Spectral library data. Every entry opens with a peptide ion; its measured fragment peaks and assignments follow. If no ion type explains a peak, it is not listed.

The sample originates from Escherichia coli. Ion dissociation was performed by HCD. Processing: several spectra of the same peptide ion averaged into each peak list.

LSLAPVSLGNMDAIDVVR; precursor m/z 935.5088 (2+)
112.087 (I=117) <imm(R-NH3)>
158.093 (I=133) <y1-NH3>
173.129 (I=336) <a2>
175.119 (I=913) <y1>
183.113 (I=301) <b2-H2O>
201.124 (I=999) <b2>
254.150 (I=100) <internal SLA-H2O>
266.151 (I=218) <internal PVS-H2O>
268.166 (I=111) <internal APV>
272.161 (I=191) <internal SLA>
274.188 (I=124) <y2>
284.160 (I=371) <internal PVS>
296.197 (I=994) <b3-H2O>
314.208 (I=379) <b3>
373.256 (I=603) <y3>
672.405 (I=646) <y6>
787.430 (I=212) <y7>
918.476 (I=195) <y8>
1032.506 (I=317) <y9>
1089.535 (I=755) <y10>
1202.620 (I=316) <y11>
1289.653 (I=781) <y12>
1388.726 (I=186) <y13>
1485.775 (I=999) <y14>
P(correct): 99%

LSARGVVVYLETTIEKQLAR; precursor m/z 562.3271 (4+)
173.129 (I=30) <a2>
175.120 (I=150) <y1>
185.092 (I=24) <internal TT-H2O>
187.144 (I=110) <internal TI-CO>
197.129 (I=36) <internal TI-H2O>
201.123 (I=31) <b2>
203.102 (I=23) <internal TT>
215.139 (I=308) <internal TI>
229.131 (I=20) <y2-NH3>
235.145 (I=168) <internal VY-CO>
242.149 (I=19) <internal QL>
246.157 (I=23) <y2>
249.160 (I=391) <internal YL-CO>
263.140 (I=130) <internal VY>
277.155 (I=143) <internal YL>
292.680 (I=21) <b6++>
314.135 (I=36) <internal ETT-H2O>
332.149 (I=20) <internal ETT>
342.214 (I=28) <b7++>
359.240 (I=86) <y3>
363.716 (I=26) <y6-H2O++>
391.752 (I=20) <b8++>
406.198 (I=43) <internal YLE>
429.267 (I=41) <y7++>
471.272 (I=44) <y8-NH3++>
479.790 (I=162) <y8++>
487.298 (I=181) <y4>
505.269 (I=19) <internal VYLE>
530.312 (I=470) <y9++>
556.356 (I=185) <a6>
584.352 (I=360) <b6>
585.827 (I=304) <b11-NH3++>
594.833 (I=640) <y10++>
615.392 (I=263) <y5>
642.371 (I=94) <y11-H2O++>
651.375 (I=714) <y11++>
655.423 (I=292) <a7>
683.420 (I=999) <b7>
711.738 (I=128) <y19+++>
723.902 (I=71) <y12-H2O++>
732.907 (I=601) <y12++>
744.438 (I=538) <y6>
754.495 (I=226) <a8>
782.488 (I=702) <b8>
857.526 (I=297) <y7>
917.557 (I=38) <a9>
945.553 (I=254) <b9>
958.565 (I=257) <y8>
1059.618 (I=371) <y9>
1170.654 (I=37) <b11-NH3>
1188.665 (I=238) <y10>
P(correct): 99%

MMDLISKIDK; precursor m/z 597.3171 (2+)
173.130 (I=168) <internal IS-CO>
183.114 (I=52) <internal IS-H2O>
199.182 (I=148) <internal LI-CO>
201.124 (I=206) <internal IS>
216.135 (I=222) <internal SK>
227.177 (I=86) <internal LI>
235.095 (I=793) <a2>
244.131 (I=60) <y2-H2O>
247.076 (I=107) <internal MD>
262.141 (I=184) <y2>
263.090 (I=286) <b2>
342.204 (I=89) <internal DLI>
360.160 (I=127) <internal MDL>
375.226 (I=126) <y3>
378.117 (I=668) <b3>
408.766 (I=45) <y7++>
429.236 (I=55) <internal DLIS>
444.247 (I=87) <internal SKID>
463.204 (I=127) <a4>
466.281 (I=106) <y8++>
473.246 (I=74) <internal MDLI>
491.198 (I=147) <b4>
503.324 (I=98) <y4>
531.801 (I=225) <y9++>
572.344 (I=61) <y5-H2O>
573.326 (I=38) <y5-NH3>
576.294 (I=40) <a5>
588.813 (I=74) <precursor-NH3++>
590.355 (I=529) <y5>
604.289 (I=44) <b5>
685.426 (I=46) <y6-H2O>
703.439 (I=502) <y6>
816.525 (I=304) <y7>
913.542 (I=63) <y8-H2O>
914.521 (I=49) <y8-NH3>
931.551 (I=999) <y8>
1047.529 (I=73) <b9>
1062.593 (I=331) <y9>
P(correct): 99%